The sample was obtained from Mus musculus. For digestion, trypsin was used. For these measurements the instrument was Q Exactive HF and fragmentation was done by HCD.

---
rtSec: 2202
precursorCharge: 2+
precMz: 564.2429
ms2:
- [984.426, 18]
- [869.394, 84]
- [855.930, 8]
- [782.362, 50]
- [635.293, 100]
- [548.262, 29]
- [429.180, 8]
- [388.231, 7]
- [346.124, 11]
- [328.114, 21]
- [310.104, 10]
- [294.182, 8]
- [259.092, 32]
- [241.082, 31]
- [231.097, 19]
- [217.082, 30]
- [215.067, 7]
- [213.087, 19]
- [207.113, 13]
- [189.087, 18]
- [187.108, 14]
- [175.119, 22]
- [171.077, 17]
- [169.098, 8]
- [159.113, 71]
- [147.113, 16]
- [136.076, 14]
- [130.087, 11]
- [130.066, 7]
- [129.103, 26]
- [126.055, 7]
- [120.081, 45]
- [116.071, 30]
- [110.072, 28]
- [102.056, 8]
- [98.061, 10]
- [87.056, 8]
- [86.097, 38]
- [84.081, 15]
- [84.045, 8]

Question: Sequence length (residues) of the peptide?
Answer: 9 residues.

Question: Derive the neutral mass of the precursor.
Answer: Taking the proton mass 1.00728 off the m/z and then multiplying by 2 gives 1126.471 Da.

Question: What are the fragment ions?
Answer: {"immonium N": 87.056, "a1": 116.071, "immonium F": 120.081, "y1": 175.119, "a2": 231.097, "b2-H2O": 241.082, "b2": 259.092, "b3-H2O": 328.114, "b3": 346.124, "y3": 388.231, "y4": 548.262, "y5": 635.293, "y6": 782.362, "y7": 869.394, "y8": 984.426}

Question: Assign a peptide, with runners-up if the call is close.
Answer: (ac)-TDSFSC(cam)NVR (highly likely)

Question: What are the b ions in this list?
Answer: b2 and b3.

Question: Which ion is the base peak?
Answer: m/z 635.293 is labelled y5, which refers to the last 5 residues (SCNVR), charge 1+.

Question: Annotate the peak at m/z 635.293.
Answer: The peak at m/z 635.293 belongs to y5, i.e. the last 5 residues (SCNVR), charge 1+.